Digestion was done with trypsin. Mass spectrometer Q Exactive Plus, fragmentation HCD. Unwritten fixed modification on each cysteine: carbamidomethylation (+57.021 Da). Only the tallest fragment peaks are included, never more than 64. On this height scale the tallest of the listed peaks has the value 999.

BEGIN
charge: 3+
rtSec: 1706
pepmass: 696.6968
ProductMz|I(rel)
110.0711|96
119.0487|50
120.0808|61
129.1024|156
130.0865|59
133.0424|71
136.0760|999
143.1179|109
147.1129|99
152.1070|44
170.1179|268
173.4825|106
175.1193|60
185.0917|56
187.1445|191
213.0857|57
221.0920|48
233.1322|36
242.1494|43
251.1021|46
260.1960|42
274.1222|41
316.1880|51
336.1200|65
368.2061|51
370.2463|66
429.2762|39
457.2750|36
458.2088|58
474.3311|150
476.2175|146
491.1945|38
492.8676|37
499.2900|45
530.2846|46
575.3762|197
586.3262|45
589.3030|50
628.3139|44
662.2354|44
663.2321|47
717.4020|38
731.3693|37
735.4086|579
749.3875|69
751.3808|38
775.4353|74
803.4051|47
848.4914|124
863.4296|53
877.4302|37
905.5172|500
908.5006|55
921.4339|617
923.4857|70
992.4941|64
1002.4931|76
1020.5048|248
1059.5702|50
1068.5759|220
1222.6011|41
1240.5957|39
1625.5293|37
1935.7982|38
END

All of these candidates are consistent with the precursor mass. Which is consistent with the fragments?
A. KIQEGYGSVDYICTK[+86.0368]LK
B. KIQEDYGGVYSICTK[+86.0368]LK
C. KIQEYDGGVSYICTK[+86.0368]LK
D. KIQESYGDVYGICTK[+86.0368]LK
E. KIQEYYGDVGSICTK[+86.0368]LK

D, sequence KIQESYGDVYGICTK[+86.0368]LK. Tally of matched b and y ions: 11 for A, 10 for B, 10 for C, 16 for D and 10 for E.

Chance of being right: 90%
Peak assignments:
- 129.10: y1-H2O
- 130.09: y1-NH3
- 133.04: imm. C(cam)
- 136.08: imm. Y
- 147.11: y1
- 221.09: internal-YG
- 242.15: internal-IQ
- 251.10: internal-SY
- 260.20: y2
- 274.12: internal-IC
- 316.19: internal-TK[+86.0368]
- 336.12: internal-YGD
- 368.21: y5^2+
- 370.25: b3
- 458.21: internal-CTK[+86.0368]-H2O
- 474.33: y3
- 476.22: internal-CTK[+86.0368]
- 499.29: b4
- 575.38: y4
- 586.33: b5
- 589.30: internal-ICTK[+86.0368]
- 717.40: y5-H2O
- 731.37: b6-H2O
- 735.41: y5
- 749.39: b6
- 848.49: y6
- 905.52: y7
- 921.43: b8
- 1002.49: b9-H2O
- 1020.50: b9
- 1068.58: y8
- 1240.60: b11